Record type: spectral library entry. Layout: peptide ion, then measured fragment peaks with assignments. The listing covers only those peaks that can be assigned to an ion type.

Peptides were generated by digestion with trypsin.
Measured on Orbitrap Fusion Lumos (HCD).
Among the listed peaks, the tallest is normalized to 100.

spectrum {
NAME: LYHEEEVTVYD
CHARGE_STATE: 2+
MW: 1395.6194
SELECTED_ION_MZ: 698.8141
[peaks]
136.075 100% "immonium Y"; 173.127 7% "internal VT-CO"; 201.122 4% "internal VT"; 235.143 9% "internal VY-CO";
249.158 5% "a2"; 263.138 7% "internal VY"; 267.107 5% "internal HE"; 277.156 2% "b2";
297.107 72% "y2"; 301.129 2% "internal YH"; 396.150 3% "internal HEE"; 396.202 2% "b3-H2O";
401.170 2% "b6^2"; 414.212 16% "b3"; 450.705 2% "b7^2"; 492.224 8% "b8-H2O^2";
501.231 5% "b8^2"; 515.260 2% "a4"; 525.193 7% "internal HEEE"; 543.255 11% "b4";
559.211 3% "internal YHEE"; 644.301 3% "a5"; 672.296 17% "b5"; 773.345 5% "a6";
783.328 3% "b6-H2O"; 801.338 46% "b6"; 872.410 8% "a7"; 882.394 3% "b7-H2O";
900.407 31% "b7"; 983.442 88% "b8-H2O"; 1001.453 28% "b8"; 1082.511 28% "b9-H2O";
1100.521 14% "b9"
}
Est. probability: 99%

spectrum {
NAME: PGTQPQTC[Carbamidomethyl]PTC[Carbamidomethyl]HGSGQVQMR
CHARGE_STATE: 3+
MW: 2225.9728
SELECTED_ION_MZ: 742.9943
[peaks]
175.118 5% "y1"; 212.101 5% "internal TQ-H2O"; 226.117 11% "internal QP"; 230.112 6% "internal TQ";
238.117 11% "b3-H2O"; 256.127 18% "b3"; 306.157 3% "y2"; 327.164 9% "internal TQP";
356.191 9% "a4"; 366.175 18% "b4-H2O"; 384.186 30% "b4"; 434.215 5% "y3";
487.194 8% "internal PQTC[Carbamidomethyl]"; 500.240 10% "y9^2"; 533.284 6% "y4"; 580.255 5% "y10^2";
661.342 3% "y5"; 670.296 4% "y12-H2O^2"; 679.304 30% "y12^2"; 718.362 10% "y6";
736.990 6% "p-H2O^3"; 750.808 3% "y13-NH3^2"; 759.319 10% "y13^2"; 800.839 3% "y14-H2O^2";
805.393 16% "y7"; 809.843 20% "y14^2"; 852.362 3% "b8-H2O"; 862.415 54% "y8";
864.865 4% "y15-H2O^2"; 865.360 11% "y15-NH3^2"; 870.371 6% "b8"; 873.872 7% "y15^2";
913.392 13% "y16-H2O^2"; 913.892 17% "y16-NH3^2"; 922.398 100% "y16^2"; 977.420 4% "y17-H2O^2";
977.915 12% "y17-NH3^2"; 999.473 28% "y9"; 1036.951 3% "y18^2"; 1056.948 4% "y19-NH3^2";
1065.458 4% "y19^2"; 1065.961 7% "y19^2+i"; 1159.501 11% "y10"; 1260.550 7% "y11";
1340.579 3% "y12-NH3"; 1357.602 43% "y12"; 1517.630 9% "y13"; 1618.676 6% "y14";
1619.682 7% "y14+i"
}
Est. probability: 90%